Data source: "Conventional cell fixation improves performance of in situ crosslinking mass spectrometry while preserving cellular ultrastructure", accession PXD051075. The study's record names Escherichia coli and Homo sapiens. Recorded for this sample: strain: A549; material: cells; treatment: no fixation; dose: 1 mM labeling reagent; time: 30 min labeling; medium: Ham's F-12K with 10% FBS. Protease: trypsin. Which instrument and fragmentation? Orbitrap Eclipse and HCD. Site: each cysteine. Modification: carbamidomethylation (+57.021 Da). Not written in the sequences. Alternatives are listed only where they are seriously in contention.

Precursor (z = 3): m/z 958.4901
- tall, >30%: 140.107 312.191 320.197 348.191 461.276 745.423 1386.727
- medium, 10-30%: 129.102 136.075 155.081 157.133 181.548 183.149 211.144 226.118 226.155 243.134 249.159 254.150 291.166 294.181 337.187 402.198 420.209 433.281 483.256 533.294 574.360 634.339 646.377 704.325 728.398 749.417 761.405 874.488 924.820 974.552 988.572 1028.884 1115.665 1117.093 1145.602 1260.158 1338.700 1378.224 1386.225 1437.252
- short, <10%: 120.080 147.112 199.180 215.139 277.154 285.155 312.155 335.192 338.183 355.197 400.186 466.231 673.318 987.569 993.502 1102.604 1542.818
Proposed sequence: IEFEGQPVDFVDPNK(prop)QNLIAEVSTK (30%)
Measured neutral mass: 2872.448 Da
Peak assignments: 147.11 -> y1+; 335.19 -> y3+; 634.34 -> y6+; 974.55 -> y9+; 1102.60 -> y10+; 749.42 -> y13++; 243.13 -> b2+; 704.33 -> b6+; 129.10 -> y1-H2O+; 215.14 -> a2+; 120.08 -> imm. F